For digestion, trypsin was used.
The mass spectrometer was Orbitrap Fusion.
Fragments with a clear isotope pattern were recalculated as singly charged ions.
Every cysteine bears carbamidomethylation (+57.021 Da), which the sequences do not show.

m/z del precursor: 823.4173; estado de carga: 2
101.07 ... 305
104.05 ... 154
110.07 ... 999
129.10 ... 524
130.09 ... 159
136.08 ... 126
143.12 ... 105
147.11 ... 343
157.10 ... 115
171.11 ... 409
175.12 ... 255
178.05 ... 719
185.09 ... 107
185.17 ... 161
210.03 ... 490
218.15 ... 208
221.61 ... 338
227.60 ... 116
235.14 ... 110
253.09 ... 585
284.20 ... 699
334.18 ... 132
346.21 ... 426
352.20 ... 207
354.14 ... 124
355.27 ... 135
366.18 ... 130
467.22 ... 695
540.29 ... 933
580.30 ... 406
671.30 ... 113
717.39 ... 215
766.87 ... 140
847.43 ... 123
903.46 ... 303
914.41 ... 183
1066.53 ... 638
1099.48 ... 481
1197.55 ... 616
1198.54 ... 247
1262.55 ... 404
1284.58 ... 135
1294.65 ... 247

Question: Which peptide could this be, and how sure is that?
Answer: ITHDIYWNGSIGAAK
ID confidence: 0.99

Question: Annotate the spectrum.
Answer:
mz,ion
110.07,H immonium
129.10,y1-H2O
130.09,y1-NH3
136.08,Y immonium
147.11,y1
218.15,y2
334.18,b3-H2O
346.21,y4
352.20,b3
354.14,internal-THD
366.18,internal-HDI
467.22,b4
580.30,b5
717.39,y8
766.87,y14++
903.46,y9
1066.53,y10
1294.65,y12

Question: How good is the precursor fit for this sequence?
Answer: Theory gives m/z 823.4203; the error is then -3.6 ppm.

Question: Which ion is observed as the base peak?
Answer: The annotation at m/z 110.07 is H immonium, which stands for the immonium ion of histidine.

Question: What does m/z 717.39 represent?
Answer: m/z 717.39: y8, the last 8 residues (NGSIGAAK), charge 1+.

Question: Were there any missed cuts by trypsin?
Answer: It has none.